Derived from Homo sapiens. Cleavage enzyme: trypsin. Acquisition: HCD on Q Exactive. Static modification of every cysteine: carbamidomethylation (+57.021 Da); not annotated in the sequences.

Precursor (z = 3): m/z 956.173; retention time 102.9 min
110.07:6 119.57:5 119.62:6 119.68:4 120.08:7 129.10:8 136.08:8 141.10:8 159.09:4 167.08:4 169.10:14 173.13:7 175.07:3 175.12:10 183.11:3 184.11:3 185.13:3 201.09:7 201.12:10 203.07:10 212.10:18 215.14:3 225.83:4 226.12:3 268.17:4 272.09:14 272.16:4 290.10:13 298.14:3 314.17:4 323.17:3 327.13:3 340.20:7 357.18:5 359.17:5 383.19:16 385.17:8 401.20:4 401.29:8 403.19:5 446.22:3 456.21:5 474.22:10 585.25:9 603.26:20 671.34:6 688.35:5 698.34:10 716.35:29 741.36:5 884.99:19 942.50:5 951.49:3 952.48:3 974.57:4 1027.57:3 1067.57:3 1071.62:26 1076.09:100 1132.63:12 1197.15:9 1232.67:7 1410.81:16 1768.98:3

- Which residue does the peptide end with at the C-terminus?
  Arginine, R.

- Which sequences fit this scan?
  SDSLAEIPAVDPNFPNKPPLTFDIIR
Assignment confidence: 0.99

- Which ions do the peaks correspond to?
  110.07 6 n/a
119.57 5 n/a
119.62 6 n/a
119.68 4 n/a
120.08 7 F immonium
129.10 8 n/a
136.08 8 n/a
141.10 8 PA-CO internal
159.09 4 n/a
167.08 4 n/a
169.10 14 PA internal
173.13 7 SL-CO internal
175.07 3 a_2+
175.12 10 y_1+
183.11 3 SL-H2O internal
184.11 3 PN-CO internal
185.13 3 LA internal
201.09 7 AE internal
201.12 10 SL internal
203.07 10 b_2+
212.10 18 PN internal
215.14 3 LT internal
225.83 4 n/a
226.12 3 n/a
268.17 4 PAV internal
272.09 14 b_3-H2O+
272.16 4 SLA internal
290.10 13 b_3+
298.14 3 n/a
314.17 4 LAE internal
323.17 3 n/a
327.13 3 DPN internal
340.20 7 PNK internal
357.18 5 n/a
359.17 5 PNF internal
383.19 16 PAVD internal
385.17 8 b_4-H2O+
401.20 4 SLAE internal
401.29 8 y_3+
403.19 5 b_4+
446.22 3 n/a
456.21 5 b_5-H2O+
474.22 10 b_5+
585.25 9 b_6-H2O+
603.26 20 b_6+
671.34 6 PPLTFD internal
688.35 5 a_7+
698.34 10 b_7-H2O+
716.35 29 b_7+
741.36 5 n/a
884.99 19 y_15++
942.50 5 y_16++
951.49 3 n/a
952.48 3 n/a
974.57 4 y_8+
1027.57 3 y_18++
1067.57 3 y_19-NH3++
1071.62 26 y_9+
1076.09 100 y_19++
1132.63 12 y_20++
1197.15 9 y_21++
1232.67 7 y_22++
1410.81 16 y_12+
1768.98 3 y_15+